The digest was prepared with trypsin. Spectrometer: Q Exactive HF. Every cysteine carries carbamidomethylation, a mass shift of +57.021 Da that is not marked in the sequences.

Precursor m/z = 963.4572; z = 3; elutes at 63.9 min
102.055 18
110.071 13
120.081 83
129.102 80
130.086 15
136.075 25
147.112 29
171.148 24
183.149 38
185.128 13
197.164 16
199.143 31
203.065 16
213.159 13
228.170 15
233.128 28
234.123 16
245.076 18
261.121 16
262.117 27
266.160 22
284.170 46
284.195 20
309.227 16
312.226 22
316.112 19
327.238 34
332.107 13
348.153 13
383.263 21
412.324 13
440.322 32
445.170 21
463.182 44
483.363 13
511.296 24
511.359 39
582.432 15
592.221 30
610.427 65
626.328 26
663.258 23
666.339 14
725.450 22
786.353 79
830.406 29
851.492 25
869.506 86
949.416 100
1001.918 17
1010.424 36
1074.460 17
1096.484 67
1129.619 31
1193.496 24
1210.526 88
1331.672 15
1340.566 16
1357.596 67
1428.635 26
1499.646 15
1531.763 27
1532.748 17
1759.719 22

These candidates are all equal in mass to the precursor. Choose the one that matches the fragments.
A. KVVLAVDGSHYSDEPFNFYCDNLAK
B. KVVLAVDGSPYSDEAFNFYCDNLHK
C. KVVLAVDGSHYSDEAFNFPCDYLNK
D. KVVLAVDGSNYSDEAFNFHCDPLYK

B. Number of matched b and y ions: 9 for A, 23 for B, 9 for C and 9 for D.

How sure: secure, 99%
Peak identities: 102.055 -> E immonium, 110.071 -> H immonium, 120.081 -> F immonium, 129.102 -> y1-H2O, 130.086 -> y1-NH3, 136.075 -> Y immonium, 147.112 -> y1, 171.148 -> int(VV-CO), 185.128 -> int(LA), 199.143 -> int(VV), 203.065 -> int(SD), 213.159 -> int(VL), 228.170 -> b2, 233.128 -> int(PY-CO), 234.123 -> int(FN-CO), 245.076 -> int(DE), 261.121 -> int(PY), 262.117 -> int(FN), 266.160 -> y2-H2O, 284.170 -> y2, 284.195 -> int(VLA), 309.227 -> b3-H2O, 312.226 -> int(VVL), 316.112 -> int(DEA), 327.238 -> b3, 332.107 -> int(SDE), 348.153 -> int(SPY), 383.263 -> int(VVLA), 412.324 -> a4, 440.322 -> b4, 463.182 -> int(PYSD), 483.363 -> a5, 511.296 -> y4, 511.359 -> b5, 582.432 -> a6, 592.221 -> int(PYSDE), 610.427 -> b6, 626.328 -> y5, 663.258 -> int(PYSDEA), 666.339 -> b13 2+, 725.450 -> b7, 786.353 -> y6, 851.492 -> b9-H2O, 869.506 -> b9, 949.416 -> y7, 1001.918 -> y16-NH3 2+, 1010.424 -> y16 2+, 1096.484 -> y8, 1129.619 -> b11, 1193.496 -> y9-NH3, 1210.526 -> y9, 1331.672 -> b13, 1340.566 -> y10-NH3, 1357.596 -> y10, 1428.635 -> y11, 1531.763 -> b15, 1759.719 -> y14